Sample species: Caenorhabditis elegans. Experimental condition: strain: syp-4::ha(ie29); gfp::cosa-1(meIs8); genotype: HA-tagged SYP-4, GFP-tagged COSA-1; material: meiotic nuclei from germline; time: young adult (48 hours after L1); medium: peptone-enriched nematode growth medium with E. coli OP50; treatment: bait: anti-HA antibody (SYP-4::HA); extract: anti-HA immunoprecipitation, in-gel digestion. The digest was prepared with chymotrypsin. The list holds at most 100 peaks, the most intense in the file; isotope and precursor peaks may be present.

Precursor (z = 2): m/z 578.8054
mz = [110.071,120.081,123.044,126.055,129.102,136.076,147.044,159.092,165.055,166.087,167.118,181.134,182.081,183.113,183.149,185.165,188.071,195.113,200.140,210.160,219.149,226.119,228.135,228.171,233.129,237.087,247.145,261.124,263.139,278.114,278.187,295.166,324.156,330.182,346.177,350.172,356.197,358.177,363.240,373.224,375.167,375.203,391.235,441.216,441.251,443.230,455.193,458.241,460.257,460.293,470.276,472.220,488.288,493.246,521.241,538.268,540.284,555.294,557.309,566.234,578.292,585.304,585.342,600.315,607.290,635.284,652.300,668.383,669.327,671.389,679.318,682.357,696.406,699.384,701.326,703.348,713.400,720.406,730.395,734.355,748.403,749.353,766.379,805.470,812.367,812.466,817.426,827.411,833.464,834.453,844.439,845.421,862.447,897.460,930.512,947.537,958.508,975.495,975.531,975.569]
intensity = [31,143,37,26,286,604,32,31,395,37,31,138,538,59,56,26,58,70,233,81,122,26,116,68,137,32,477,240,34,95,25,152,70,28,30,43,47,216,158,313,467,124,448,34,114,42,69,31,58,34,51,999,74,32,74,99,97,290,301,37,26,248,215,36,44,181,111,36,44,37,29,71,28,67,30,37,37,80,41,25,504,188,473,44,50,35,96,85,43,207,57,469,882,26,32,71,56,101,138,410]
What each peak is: imm(Y) at 136.08, y1 at 182.08, b2-H2O at 210.16, b2 at 228.17, y2 at 295.17, internal-YPP at 358.18, a3 at 363.24, b3-H2O at 373.22, internal-PYN at 375.17, b3 at 391.24, a4 at 460.29, b4-H2O at 470.28, internal-PPYN at 472.22, b4 at 488.29, internal-YPPY at 521.24, internal-PPYNI at 585.30, b5 at 585.34, y5-NH3 at 652.30, y5 at 669.33, a6 at 720.41, b6-H2O at 730.40, b6 at 748.40, y6-NH3 at 749.35, y6 at 766.38, a7 at 834.45, b7-H2O at 844.44, b7-NH3 at 845.42, b7 at 862.45, a8 at 947.54, b8-NH3 at 958.51, b8 at 975.53
Proposed sequence: KVYPPYNIY (prob. 0.99)
Precursor mass error: -0.2 ppm
Matched intensity: 57%
Backbone bonds with an ion: 7 of 8
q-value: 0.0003